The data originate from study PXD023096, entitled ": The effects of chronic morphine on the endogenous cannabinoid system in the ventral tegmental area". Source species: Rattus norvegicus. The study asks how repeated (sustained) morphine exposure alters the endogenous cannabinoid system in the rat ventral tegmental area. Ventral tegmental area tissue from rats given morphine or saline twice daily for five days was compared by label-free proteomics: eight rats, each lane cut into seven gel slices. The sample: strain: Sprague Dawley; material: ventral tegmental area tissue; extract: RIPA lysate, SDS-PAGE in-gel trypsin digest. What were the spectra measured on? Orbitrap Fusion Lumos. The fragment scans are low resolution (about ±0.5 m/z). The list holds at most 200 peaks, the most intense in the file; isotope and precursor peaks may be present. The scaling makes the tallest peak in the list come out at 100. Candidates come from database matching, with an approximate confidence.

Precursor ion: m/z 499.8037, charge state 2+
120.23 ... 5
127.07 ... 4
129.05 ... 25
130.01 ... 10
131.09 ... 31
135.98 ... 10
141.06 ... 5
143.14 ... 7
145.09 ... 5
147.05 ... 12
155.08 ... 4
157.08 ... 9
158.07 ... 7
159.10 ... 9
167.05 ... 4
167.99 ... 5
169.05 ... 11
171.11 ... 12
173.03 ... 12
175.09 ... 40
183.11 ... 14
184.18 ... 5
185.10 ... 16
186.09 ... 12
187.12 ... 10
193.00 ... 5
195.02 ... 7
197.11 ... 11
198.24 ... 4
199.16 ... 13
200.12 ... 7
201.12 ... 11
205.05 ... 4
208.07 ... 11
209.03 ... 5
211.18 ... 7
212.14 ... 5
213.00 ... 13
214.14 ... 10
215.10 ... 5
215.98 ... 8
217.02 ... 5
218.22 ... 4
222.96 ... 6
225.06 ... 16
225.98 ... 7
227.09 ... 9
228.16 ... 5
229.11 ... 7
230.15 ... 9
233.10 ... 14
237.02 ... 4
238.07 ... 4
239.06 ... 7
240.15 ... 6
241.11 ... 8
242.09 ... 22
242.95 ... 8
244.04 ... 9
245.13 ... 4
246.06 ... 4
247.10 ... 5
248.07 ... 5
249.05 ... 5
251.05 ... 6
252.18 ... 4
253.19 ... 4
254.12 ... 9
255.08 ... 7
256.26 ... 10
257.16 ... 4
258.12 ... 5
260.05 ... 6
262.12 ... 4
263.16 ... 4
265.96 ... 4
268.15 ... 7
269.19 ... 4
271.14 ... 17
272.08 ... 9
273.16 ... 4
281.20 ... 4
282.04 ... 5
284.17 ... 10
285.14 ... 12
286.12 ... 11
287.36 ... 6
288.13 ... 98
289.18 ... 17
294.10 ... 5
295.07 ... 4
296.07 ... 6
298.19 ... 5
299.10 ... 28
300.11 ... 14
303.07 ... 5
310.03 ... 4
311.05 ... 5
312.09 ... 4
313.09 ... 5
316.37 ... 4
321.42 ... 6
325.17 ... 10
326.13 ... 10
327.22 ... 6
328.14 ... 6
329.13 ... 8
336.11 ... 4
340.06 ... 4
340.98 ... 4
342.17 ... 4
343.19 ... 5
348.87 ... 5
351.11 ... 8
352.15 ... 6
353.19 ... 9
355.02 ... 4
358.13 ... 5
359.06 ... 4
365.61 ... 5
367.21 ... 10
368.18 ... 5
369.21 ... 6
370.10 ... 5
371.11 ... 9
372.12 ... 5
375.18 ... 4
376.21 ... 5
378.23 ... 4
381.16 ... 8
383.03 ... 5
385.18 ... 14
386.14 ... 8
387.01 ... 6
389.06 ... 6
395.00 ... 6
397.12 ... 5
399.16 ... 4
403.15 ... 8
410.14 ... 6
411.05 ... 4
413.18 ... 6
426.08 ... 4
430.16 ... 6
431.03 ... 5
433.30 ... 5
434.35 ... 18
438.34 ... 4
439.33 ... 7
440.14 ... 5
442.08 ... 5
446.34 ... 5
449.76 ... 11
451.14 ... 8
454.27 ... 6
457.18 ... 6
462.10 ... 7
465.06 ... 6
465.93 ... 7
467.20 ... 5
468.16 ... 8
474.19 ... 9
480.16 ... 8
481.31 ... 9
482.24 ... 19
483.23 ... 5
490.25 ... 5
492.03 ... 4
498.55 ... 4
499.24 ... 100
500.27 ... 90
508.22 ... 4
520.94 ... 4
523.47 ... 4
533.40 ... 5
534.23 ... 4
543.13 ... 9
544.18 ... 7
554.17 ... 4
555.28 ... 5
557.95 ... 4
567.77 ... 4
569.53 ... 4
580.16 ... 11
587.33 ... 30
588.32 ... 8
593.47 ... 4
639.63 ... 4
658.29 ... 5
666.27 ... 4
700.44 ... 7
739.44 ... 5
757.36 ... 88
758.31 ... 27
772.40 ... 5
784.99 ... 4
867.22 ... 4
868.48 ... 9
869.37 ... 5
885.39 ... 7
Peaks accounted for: 157.08 y1-H2O, 175.09 y1, 271.14 a2 or y2-NH3, 288.13 y2, 299.10 b2, 385.18 y3-H2O, 403.15 y3, 474.19 y4, 587.33 y5, 588.32 y5 iso1
First choice: QK[+42.0106]ILADIR
P(correct): 0.80
Other candidates: [+42.0106]-QKILADIR [0.20]
Measured neutral mass: 997.593 Da